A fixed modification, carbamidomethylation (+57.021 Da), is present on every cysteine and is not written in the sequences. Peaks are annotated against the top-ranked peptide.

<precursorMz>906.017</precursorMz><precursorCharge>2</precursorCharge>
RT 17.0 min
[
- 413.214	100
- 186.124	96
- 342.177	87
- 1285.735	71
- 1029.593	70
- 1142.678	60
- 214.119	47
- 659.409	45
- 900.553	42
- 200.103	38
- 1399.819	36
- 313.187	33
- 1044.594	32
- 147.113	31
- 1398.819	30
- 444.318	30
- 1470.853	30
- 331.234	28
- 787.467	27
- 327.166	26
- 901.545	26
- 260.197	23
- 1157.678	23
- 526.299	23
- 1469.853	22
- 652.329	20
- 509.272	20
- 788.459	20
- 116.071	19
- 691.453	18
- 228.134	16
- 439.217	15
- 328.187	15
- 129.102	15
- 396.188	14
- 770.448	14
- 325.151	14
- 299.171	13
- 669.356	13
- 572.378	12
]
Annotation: 147.113: y(1) +K | 260.197: y(2) +L | 331.234: y(3) +A | 444.318: y(4) +L | 572.378: y(5) +Q | 659.409: y(6) +S | 787.467: y(7) +Q | 900.553: y(8) +L | 1029.593: y(9) +E | 1142.678: y(10) +I | 1285.735: y(11) +E(+14.02) | 1398.819: y(12) +L | 1469.853: y(13) +A | 214.119: b(2) +NV | 342.177: b(3) +Q | 413.214: b(4) +A | 526.299: b(5) +L | 669.356: b(6) +E(+14.02) | 129.102: y(1)-H2O | 325.151: b(3)-NH3 | 396.188: b(4)-NH3 | 509.272: b(5)-NH3 | 652.329: b(6)-NH3 | 186.124: a(2) | 200.103: internal-QA | 228.134: internal-VQ | 299.171: internal-VQA | 313.187: internal-QAL | 328.187: internal-ALE(+14.02) | 1399.819: y(12) isotope | 1470.853: y(13) isotope
Peptide candidates:
  NVQALE(+14.02)IELQSQLALK (90%)
Elemental formula: C80H139N21O26
Calculated mass: 1810.0200 Da
Precursor neutral mass: 1810.019 Da
Residues whose order the peaks leave open: N1-V2

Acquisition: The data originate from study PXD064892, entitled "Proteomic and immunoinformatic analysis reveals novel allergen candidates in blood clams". The peptides come from proteins digested with trypsin. MS used: Orbitrap Exploris 240.